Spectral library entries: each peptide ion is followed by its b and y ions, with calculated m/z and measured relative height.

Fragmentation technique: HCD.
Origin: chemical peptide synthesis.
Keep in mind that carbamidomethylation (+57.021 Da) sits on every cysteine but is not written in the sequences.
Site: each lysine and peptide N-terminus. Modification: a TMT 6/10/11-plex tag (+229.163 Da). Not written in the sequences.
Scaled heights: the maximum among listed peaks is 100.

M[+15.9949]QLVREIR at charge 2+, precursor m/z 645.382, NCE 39
<pre>
175.119 / 58% (y1)
288.203 / 100% (y2)
377.206 / 2% (b1)
417.246 / 8% (y3)
457.283 / 3% (y7^2)
505.264 / 3% (b2)
558.326 / 2% (b7^2)
573.347 / 3% (y4)
672.415 / 3% (y5)
717.417 / 3% (b4)
785.499 / 3% (y6)
913.558 / 6% (y7)
</pre>

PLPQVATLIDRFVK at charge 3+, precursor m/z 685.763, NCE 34
<pre>
376.276 / 20% (y1)
389.760 / 100% (y4^2)
440.307 / 40% (b2)
808.490 / 80% (y12^2)
</pre>

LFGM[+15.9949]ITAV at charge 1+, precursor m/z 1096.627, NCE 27
<pre>
343.254 / 53% (b1)
490.323 / 62% (b2)
547.344 / 29% (b3)
694.380 / 76% (b4)
754.380 / 8% (y7)
807.464 / 100% (b5)
908.511 / 89% (b6)
979.548 / 86% (b7)
</pre>

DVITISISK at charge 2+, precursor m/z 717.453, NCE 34
<pre>
345.197 / 85% (b1)
376.276 / 46% (y1)
444.266 / 97% (b2)
463.308 / 67% (y2)
557.350 / 82% (b3)
576.392 / 28% (y3)
658.397 / 65% (b4)
663.424 / 100% (y4)
771.481 / 38% (b5)
776.508 / 37% (y5)
858.513 / 31% (b6)
877.556 / 73% (y6)
971.597 / 7% (b7)
990.640 / 32% (y7)
1058.630 / 8% (b8)
1089.708 / 18% (y8)
</pre>

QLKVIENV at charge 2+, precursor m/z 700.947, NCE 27
<pre>
232.129 / 5% (y2)
358.229 / 15% (b1)
361.172 / 3% (y3)
464.323 / 29% (b4^2)
471.313 / 6% (b2)
520.865 / 66% (b5^2)
585.387 / 100% (b6^2)
642.408 / 71% (b7^2)
828.571 / 2% (b3)
927.639 / 5% (b4)
930.582 / 5% (y6)
1040.723 / 4% (b5)
1043.666 / 8% (y7)
1169.766 / 3% (b6)
</pre>